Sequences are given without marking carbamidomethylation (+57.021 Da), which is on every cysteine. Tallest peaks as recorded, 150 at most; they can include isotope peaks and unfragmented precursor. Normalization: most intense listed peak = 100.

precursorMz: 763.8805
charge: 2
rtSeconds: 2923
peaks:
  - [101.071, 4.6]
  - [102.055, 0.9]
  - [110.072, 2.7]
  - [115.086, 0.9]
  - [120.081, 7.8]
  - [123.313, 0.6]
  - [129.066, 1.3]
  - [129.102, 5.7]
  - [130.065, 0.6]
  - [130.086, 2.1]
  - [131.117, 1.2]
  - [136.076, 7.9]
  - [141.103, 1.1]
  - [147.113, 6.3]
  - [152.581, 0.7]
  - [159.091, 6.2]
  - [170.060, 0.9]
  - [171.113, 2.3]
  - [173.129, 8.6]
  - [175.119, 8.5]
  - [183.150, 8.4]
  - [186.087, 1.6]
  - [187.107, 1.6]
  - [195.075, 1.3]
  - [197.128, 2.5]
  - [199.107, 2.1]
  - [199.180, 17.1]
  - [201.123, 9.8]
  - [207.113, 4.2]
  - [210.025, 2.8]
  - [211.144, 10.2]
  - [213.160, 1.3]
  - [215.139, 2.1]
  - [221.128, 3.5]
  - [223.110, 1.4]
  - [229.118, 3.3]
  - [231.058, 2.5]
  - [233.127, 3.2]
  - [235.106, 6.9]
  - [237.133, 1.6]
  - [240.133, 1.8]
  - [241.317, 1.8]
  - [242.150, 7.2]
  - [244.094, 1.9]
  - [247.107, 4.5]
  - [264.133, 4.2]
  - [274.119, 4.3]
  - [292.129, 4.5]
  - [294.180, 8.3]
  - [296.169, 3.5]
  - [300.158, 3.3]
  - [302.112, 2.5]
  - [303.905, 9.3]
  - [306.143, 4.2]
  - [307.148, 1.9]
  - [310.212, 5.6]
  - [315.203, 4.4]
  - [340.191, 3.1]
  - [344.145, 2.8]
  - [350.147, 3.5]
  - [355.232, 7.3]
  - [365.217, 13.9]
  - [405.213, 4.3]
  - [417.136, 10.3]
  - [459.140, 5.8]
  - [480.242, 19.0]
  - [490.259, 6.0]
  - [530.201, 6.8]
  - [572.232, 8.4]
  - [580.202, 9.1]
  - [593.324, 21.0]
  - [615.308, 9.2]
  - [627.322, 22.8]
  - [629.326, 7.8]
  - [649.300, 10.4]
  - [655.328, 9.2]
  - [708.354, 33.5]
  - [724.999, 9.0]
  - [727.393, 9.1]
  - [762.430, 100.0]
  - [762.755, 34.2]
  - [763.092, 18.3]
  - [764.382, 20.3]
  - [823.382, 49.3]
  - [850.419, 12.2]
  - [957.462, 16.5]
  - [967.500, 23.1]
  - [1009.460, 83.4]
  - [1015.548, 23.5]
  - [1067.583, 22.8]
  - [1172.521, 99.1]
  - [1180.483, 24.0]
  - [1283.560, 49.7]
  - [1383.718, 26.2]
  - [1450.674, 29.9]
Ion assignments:
* 147.11 = y1
* 294.18 = y2
* 365.22 = y3
* 480.24 = y4
* 593.32 = y5
* 708.35 = y6
* 823.38 = y7
* 1009.46 = y8
* 1172.52 = y9
* 355.23 = b3
* 129.10 = y1-18
* 130.09 = y1-17
* 1283.56 = y10-17
* 199.18 = a2
* 201.12 = int. DI-28
* 229.12 = int. DI
* 231.06 = int. DD
* 242.15 = int. LQ
* 264.13 = int. QY-28
* 274.12 = int. WD-28
* 292.13 = int. QY
* 302.11 = int. WD
* 344.15 = int. DDI
* 350.15 = int. YW
* 405.21 = int. LQY
* 417.14 = int. WDD
* 580.20 = int. YWDD
* 101.07 = Imm-Q
* 120.08 = Imm-F
* 136.08 = Imm-Y
* 159.09 = Imm-W
Peptide matches:
1) ILQYWDDIDAFK (near certain, 99%)
Elemental formula: C73H103N15O21 | Theoretical neutral mass: 1525.7453 Da | Mass error: +0.8 ppm | Explained intensity: 47% | Backbone bonds with an ion: 9 of 11 | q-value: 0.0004 | Measured neutral mass: 1525.746 Da | Order taken from the database: I1-Q3

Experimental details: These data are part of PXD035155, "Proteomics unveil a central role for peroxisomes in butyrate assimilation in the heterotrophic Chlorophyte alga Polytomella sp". Organism(s): Polytomella sp. SAG 198.80. The proteins were cleaved with trypsin. The measurements were made on Q Exactive HF.